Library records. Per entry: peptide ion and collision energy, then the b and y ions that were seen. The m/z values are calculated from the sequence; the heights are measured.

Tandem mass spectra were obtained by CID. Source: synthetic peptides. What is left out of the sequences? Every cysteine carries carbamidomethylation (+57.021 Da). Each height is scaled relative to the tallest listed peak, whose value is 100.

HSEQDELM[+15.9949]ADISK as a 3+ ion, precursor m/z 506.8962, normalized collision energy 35
147.113 3 y1
174.118 1 y3(2+)
225.098 2 b2
231.632 1 y4(2+)
234.145 14 y2
241.603 2 b4(2+)
267.150 1 y5(2+)
299.117 4 b5(2+)
340.668 27 y6(2+)
347.229 7 y3
354.141 4 b3
363.638 18 b6(2+)
397.210 56 y7(2+)
420.180 44 b7(2+)
462.256 26 y4
482.199 16 b4
493.698 68 b8(2+)
519.245 2 y9(2+)
529.216 13 b9(2+)
533.293 64 y5
583.274 1 y10(2+)
586.730 13 b10(2+)
597.226 15 b5
643.272 17 b11(2+)
647.795 2 y11(2+)
680.328 100 y6
686.788 15 b12(2+)
691.311 2 y12(2+)
726.269 78 b6
793.412 25 y7
839.353 18 b7
922.455 2 y8
986.388 1 b8
1037.482 1 y9
1057.426 1 b9
1172.452 3 b10

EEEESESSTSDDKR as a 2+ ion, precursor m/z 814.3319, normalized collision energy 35
259.092 16 b2
303.214 100 y2
388.135 11 b3
418.241 10 y3
517.178 6 b4
556.247 7 y10(2+)
604.210 10 b5
620.300 40 y5
620.768 40 y11(2+)
685.289 87 y12(2+)
721.348 30 y6
749.811 60 y13(2+)
808.380 37 y7
895.412 96 y8
1008.364 14 b9
1024.454 42 y9
1095.396 6 b10
1111.486 68 y10
1210.423 19 b11
1240.529 25 y11
1325.450 16 b12
1453.545 11 b13
1498.614 2 y13

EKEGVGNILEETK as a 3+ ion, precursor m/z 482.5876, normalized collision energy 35
147.113 1 y1
189.105 1 y3(2+)
194.097 1 b3(2+)
222.608 1 b4(2+)
248.160 4 y2
253.626 1 y4(2+)
258.145 1 b2
272.142 1 b5(2+)
300.653 1 b6(2+)
310.169 22 y5(2+)
357.674 1 b7(2+)
366.711 9 y6(2+)
377.203 6 y3
414.217 1 b8(2+)
423.732 6 y7(2+)
444.209 1 b4
452.243 6 y8(2+)
470.759 25 b9(2+)
501.777 1 y9(2+)
506.246 60 y4
530.288 1 y10(2+)
535.280 1 b10(2+)
543.277 1 b5
594.809 3 y11(2+)
599.801 5 b11(2+)
600.299 5 b6
619.330 100 y5
650.325 2 b12(2+)
658.856 1 y12(2+)
714.342 4 b7
732.414 8 y6
827.426 2 b8
846.457 1 y7
903.478 1 y8
940.510 1 b9
1198.595 1 b11

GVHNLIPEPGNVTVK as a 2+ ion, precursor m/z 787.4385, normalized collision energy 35
246.181 1 y2
294.156 3 b3
347.229 1 y3
366.214 1 b7(2+)
408.199 4 b4
422.232 1 y8(2+)
430.735 1 b8(2+)
446.297 1 y4
479.261 1 b9(2+)
521.283 17 b5
527.301 1 y10(2+)
560.340 2 y5
564.793 1 b11(2+)
614.328 1 b12(2+)
617.362 12 y6
634.367 78 b6
640.864 5 y12(2+)
664.852 2 b13(2+)
709.394 13 y13(2+)
714.386 15 b14(2+)
714.414 15 y7
731.420 7 b7
843.457 1 y8
860.462 5 b8
940.510 100 y9
957.515 1 b9
1014.537 1 b10
1053.594 17 y10
1128.580 9 b11
1166.678 4 y11
1227.648 2 b12
1280.721 4 y12
1328.696 1 b13
1427.764 3 b14

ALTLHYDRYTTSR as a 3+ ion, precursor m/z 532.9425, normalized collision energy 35
175.119 1 y1
182.103 1 y3(2+)
185.128 3 b2
262.151 1 y2
286.176 5 b3
314.158 1 y5(2+)
350.195 1 b6(2+)
363.199 1 y3
392.209 12 y6(2+)
399.260 1 b4
449.723 5 y7(2+)
464.246 1 y4
485.759 2 b8(2+)
531.254 1 y8(2+)
536.319 1 b5
567.291 1 b9(2+)
599.784 34 y9(2+)
617.814 1 b10(2+)
627.310 2 y5
656.326 31 y10(2+)
668.338 1 b11(2+)
699.382 2 b6
706.849 100 y11(2+)
711.854 1 b12(2+)
763.392 2 y12(2+)
783.411 1 y6
814.409 2 b7
898.438 1 y7
970.510 1 b8
1061.501 1 y8
1133.574 1 b9
1234.621 1 b10

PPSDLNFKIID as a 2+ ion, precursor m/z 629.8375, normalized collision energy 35
195.113 1 b2
247.129 8 y2
282.145 2 b3
318.192 1 y5(2+)
360.213 2 y3
375.213 2 y6(2+)
397.172 55 b4
431.755 1 y7(2+)
450.235 6 b8(2+)
488.308 5 y4
489.269 5 y8(2+)
506.777 72 b9(2+)
510.256 11 b5
563.319 100 b10(2+)
581.311 28 y10(2+)
624.299 1 b6
635.376 1 y5
749.419 3 y6
771.367 25 b7
862.503 7 y7
899.462 49 b8
977.530 2 y8
1012.546 19 b9
1064.562 2 y9
1125.630 1 b10
1161.615 3 y10

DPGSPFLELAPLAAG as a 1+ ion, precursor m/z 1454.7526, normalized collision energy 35
428.250 1 y5
454.193 1 b5
499.287 1 y6
601.262 1 b6
612.372 1 y7
714.346 2 b7
741.414 1 y8
843.388 7 b8
854.498 1 y9
956.472 16 b9
1001.567 1 y10
1027.510 100 b10
1098.619 7 y11
1124.562 2 b11
1185.651 1 y12
1237.646 11 b12
1242.673 4 y13
1308.683 38 b13
1339.726 2 y14
1379.721 50 b14

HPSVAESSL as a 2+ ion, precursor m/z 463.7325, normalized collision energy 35
132.102 4 y1
211.113 1 b4(2+)
219.134 37 y2
235.119 8 b2
306.166 47 y3
311.153 2 b6(2+)
322.151 1 b3
398.185 100 b8(2+)
421.219 16 b4
435.209 28 y4
492.257 11 b5
506.246 7 y5
605.314 1 y6
621.299 62 b6
692.346 6 y7
708.331 40 b7
789.399 1 y8
795.363 88 b8

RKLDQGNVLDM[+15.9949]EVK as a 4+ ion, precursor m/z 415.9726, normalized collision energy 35
133.434 1 b3(3+)
143.105 1 b2(2+)
147.113 2 y1
188.116 1 y3(2+)
214.462 1 b5(3+)
233.470 1 b6(3+)
246.181 2 y2
257.161 1 b4(2+)
261.633 1 y4(2+)
271.484 1 b7(3+)
285.203 1 b2
304.507 2 b8(3+)
319.147 5 y5(2+)
321.190 1 b5(2+)
342.201 28 b9(3+)
349.701 1 b6(2+)
375.689 6 y6(2+)
380.544 4 b10(3+)
398.287 11 b3
425.223 1 y7(2+)
429.556 2 b11(3+)
456.257 100 b8(2+)
472.570 3 b12(3+)
482.244 1 y8(2+)
502.261 3 y13(3+)
505.593 4 b13(3+)
512.799 5 b9(2+)
513.314 5 b4
522.259 5 y4
570.312 2 b10(2+)
574.784 1 y10(2+)
632.298 1 y11(2+)
637.286 61 y5
641.373 1 b5
643.830 1 b11(2+)
688.840 1 y12(2+)
698.394 1 b6
708.351 3 b12(2+)
750.370 3 y6
812.437 1 b7
849.439 1 y7

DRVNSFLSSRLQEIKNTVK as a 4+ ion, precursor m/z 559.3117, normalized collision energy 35
174.118 1 y3(2+)
186.106 1 b3(2+)
197.127 1 y5(3+)
231.140 1 y4(2+)
243.127 2 b4(2+)
246.181 1 y2
272.135 2 b2
277.836 1 y7(3+)
286.643 6 b5(2+)
295.187 1 y5(2+)
320.522 1 y8(3+)
347.229 1 y3
351.729 12 y6(2+)
358.217 2 y9(3+)
360.177 2 b6(2+)
371.204 3 b3
388.204 1 b10(3+)
410.251 1 y10(3+)
416.250 2 y7(2+)
416.719 2 b7(2+)
439.261 3 y11(3+)
460.235 2 b8(2+)
461.272 6 y4
468.272 11 y12(3+)
468.585 11 b12(3+)
480.280 2 y8(2+)
485.247 6 b4
505.967 23 y13(3+)
511.599 3 b13(3+)
549.293 3 b14(3+)
572.279 22 b5
581.802 3 b10(2+)
584.000 1 y15(3+)
589.367 8 y5
614.872 4 y10(2+)
630.006 5 b16(3+)
638.344 7 b11(2+)
658.388 29 y11(2+)
663.689 16 b17(3+)
701.904 69 y12(2+)
702.373 100 b12(2+)
702.451 100 y6
707.071 5 y18(3+)
719.347 37 b6
758.446 77 y13(2+)
766.894 24 b13(2+)
823.436 23 b14(2+)
831.493 7 y7
831.981 7 y14(2+)
832.431 13 b7
875.497 2 y15(2+)
887.484 6 b15(2+)
919.463 1 b8
932.518 1 y16(2+)
944.505 1 b16(2+)
959.552 1 y8
995.029 1 b17(2+)
1006.495 1 b9
1044.563 1 b18(2+)
1072.636 1 y9
1162.596 1 b10
1228.737 1 y10
1275.680 1 b11

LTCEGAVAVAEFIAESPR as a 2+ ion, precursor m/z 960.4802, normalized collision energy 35
272.172 2 y2
359.204 25 y3
375.170 1 b3
488.246 17 y4
504.212 3 b4
510.261 1 y9(2+)
559.283 39 y5
561.234 1 b5
595.314 1 y11(2+)
632.271 5 b6
672.367 19 y6
680.367 1 y13(2+)
708.878 1 y14(2+)
731.339 17 b7
773.399 1 y15(2+)
802.376 20 b8
819.436 30 y7
853.414 9 y16(2+)
901.445 35 b9
948.479 38 y8
972.482 4 b10
1019.516 100 y9
1101.525 15 b11
1118.584 56 y10
1189.621 99 y11
1248.593 12 b12
1288.690 32 y12
1359.727 5 y13
1361.677 27 b13
1416.748 12 y14
1432.714 16 b14
1545.791 4 y15
1561.757 30 b15
1648.789 10 b16
1705.821 1 y16
1745.841 1 b17